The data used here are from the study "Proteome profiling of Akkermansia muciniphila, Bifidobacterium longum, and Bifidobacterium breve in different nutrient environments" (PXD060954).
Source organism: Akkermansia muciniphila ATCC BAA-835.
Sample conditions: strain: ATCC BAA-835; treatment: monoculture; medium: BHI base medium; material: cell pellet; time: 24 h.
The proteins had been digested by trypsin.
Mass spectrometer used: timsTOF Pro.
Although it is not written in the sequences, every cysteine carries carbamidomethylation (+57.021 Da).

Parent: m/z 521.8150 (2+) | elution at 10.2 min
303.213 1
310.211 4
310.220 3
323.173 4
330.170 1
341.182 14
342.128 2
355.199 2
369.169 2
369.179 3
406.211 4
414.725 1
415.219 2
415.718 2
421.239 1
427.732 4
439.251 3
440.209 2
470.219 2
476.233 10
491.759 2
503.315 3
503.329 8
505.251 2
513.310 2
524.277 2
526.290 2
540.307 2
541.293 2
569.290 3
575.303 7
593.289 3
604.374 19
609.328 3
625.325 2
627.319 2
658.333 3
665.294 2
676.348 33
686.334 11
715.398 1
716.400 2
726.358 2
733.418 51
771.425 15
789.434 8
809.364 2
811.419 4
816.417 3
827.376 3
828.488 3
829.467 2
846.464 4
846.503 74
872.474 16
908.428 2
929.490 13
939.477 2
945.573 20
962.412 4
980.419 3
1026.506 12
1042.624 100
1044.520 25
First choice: PVIETSLKR
Confidence: high
Alternative assignments: n/a
PTMs: none
Molecular formula: C46H83N13O14
Calculated monoisotopic mass: 1041.6182 Da
Precursor error: -2.7 ppm
Share of listed intensity explained: 54%
Bonds covered: 6 of 8
Protein's organism: Akkermansia muciniphila
Precursor neutral mass: 1041.615 Da
Peak labels:
303.213: y2+ +KR
503.329: y4+ +SL
604.374: y5+ +T
733.418: y6+ +E
846.503: y7+ +I
945.573: y8+ +V
310.211: b3+ +PVI
439.251: b4+ +E
540.307: b5+ +T
715.398: y6-H2O+
716.400: y6-NH3+
828.488: y7-H2O+
829.467: y7-NH3+
421.239: b4-H2O+
609.328: b6-H2O+
513.310: parent-NH3++
1042.624: parent+